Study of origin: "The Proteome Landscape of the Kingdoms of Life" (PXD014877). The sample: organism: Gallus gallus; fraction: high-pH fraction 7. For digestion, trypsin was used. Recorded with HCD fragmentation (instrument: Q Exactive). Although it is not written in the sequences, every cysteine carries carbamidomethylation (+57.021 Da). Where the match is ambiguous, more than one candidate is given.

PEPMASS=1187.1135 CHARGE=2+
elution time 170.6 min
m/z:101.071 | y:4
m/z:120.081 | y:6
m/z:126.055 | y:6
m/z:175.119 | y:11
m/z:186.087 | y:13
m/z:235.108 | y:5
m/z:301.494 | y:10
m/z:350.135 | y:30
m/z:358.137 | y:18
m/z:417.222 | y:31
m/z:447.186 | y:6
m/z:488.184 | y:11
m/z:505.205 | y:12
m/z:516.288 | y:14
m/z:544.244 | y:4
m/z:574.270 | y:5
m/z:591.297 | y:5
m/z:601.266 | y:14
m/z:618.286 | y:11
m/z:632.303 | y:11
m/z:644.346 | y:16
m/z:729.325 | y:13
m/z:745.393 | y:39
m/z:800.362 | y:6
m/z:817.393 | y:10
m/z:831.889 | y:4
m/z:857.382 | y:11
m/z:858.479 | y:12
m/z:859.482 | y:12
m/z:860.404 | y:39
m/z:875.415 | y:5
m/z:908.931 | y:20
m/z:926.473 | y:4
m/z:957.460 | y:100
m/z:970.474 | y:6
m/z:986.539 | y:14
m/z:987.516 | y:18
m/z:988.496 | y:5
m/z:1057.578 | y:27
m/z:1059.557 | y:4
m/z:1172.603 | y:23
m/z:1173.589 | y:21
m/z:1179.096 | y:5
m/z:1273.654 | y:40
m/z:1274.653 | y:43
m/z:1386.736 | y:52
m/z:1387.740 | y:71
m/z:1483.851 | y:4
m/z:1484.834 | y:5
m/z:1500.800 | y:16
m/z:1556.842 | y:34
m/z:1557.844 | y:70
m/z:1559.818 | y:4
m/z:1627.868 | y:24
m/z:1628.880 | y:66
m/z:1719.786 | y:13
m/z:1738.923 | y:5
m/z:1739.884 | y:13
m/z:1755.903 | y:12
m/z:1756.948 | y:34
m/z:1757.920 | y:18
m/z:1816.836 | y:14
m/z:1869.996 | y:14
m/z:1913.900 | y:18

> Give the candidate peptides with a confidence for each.
#1 NAGDFLQAGILTDAQITQVNQR	0.99

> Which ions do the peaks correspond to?
101.071 [imm(Q)], 120.081 [imm(F)], 175.119 [y1], 186.087 [b2], 358.137 [b4], 417.222 [y3], 488.184 [b5-NH3], 505.205 [b5], 516.288 [y4], 601.266 [b6-NH3], 618.286 [b6], 644.346 [y5], 729.325 [b7-NH3], 745.393 [y6], 800.362 [b8-NH3], 817.393 [b8], 857.382 [b9-NH3], 858.479 [y7], 859.482 [y7 isotope], 970.474 [b10-NH3], 986.539 [y8], 1057.578 [y9], 1172.603 [y10], 1273.654 [y11], 1274.653 [y11 isotope], 1386.736 [y12], 1387.740 [y12 isotope], 1556.842 [y14], 1627.868 [y15], 1738.923 [y16-NH3]

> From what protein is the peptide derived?
Acyl-coenzyme A oxidase (ACOX1, A0A8V1AKL4, Gallus gallus), residues 654 to 675 (shared; other genes: 1).